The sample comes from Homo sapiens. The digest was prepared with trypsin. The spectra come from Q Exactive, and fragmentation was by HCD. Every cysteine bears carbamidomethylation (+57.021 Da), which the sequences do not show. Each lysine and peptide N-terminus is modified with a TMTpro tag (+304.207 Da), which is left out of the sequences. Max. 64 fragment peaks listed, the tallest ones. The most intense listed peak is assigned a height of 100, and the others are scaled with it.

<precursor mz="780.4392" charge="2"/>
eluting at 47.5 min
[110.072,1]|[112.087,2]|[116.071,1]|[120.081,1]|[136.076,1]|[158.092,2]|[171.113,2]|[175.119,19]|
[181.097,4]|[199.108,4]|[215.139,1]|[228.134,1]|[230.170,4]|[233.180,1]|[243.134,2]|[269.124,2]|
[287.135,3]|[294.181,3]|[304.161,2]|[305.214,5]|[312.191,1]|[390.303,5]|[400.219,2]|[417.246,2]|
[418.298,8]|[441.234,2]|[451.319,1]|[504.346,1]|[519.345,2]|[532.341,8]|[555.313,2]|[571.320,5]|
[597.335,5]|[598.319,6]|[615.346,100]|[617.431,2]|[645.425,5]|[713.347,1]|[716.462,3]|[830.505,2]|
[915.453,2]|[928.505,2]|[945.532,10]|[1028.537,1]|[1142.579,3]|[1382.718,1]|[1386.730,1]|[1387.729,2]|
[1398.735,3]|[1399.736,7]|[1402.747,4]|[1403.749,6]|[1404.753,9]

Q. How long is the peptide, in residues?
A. Residues: 11.

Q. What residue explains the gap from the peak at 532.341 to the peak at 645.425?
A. The observed gap, 113.084, agrees with the residue mass of leucine or isoleucine (L/I), 113.084.

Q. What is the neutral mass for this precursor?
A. With 1.00728 as the proton mass, (m/z − 1.00728) × 2 = 1558.864 Da.

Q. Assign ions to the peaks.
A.
| m/z | ion |
|---|---|
| 175.119 | y1 +R |
| 304.161 | y2 +E |
| 417.246 | y3 +I |
| 615.346 | y5 +PT |
| 915.453 | y8 +AND |
| 1028.537 | y9 +L |
| 1142.579 | y10 +N |
| 418.298 | b1 +L |
| 532.341 | b2 +N |
| 645.425 | b3 +L |
| 716.462 | b4 +A |
| 830.505 | b5 +N |
| 945.532 | b6 +D |
| 158.092 | y1-NH3 |
| 287.135 | y2-NH3 |
| 400.219 | y3-NH3 |
| 597.335 | y5-H2O |
| 598.319 | y5-NH3 |
| 713.347 | y6-NH3 |
| 928.505 | b6-NH3 |
| 390.303 | a1 |
| 504.346 | a2 |
| 617.431 | a3 |
| 171.113 | internal PT-CO |
| 181.097 | internal PT-H2O |
| 199.108 | internal PT |
| 215.139 | internal TI |
| 228.134 | internal NL |
| 243.134 | internal IE |
| 294.181 | internal PTI-H2O |
| 312.191 | internal PTI |
| 441.234 | internal PTIE |
| 112.087 | imm. R-NH3 |
| 305.214 | whole tag |

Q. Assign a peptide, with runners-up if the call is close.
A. LNLANDPTIER (prob. 0.99)

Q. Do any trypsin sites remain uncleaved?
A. Zero missed sites.

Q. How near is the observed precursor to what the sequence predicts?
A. Against the calculated m/z of 780.4393, the error is -0.1 ppm.

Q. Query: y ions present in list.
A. y1, y2, y3, y5, y8, y9 and y10.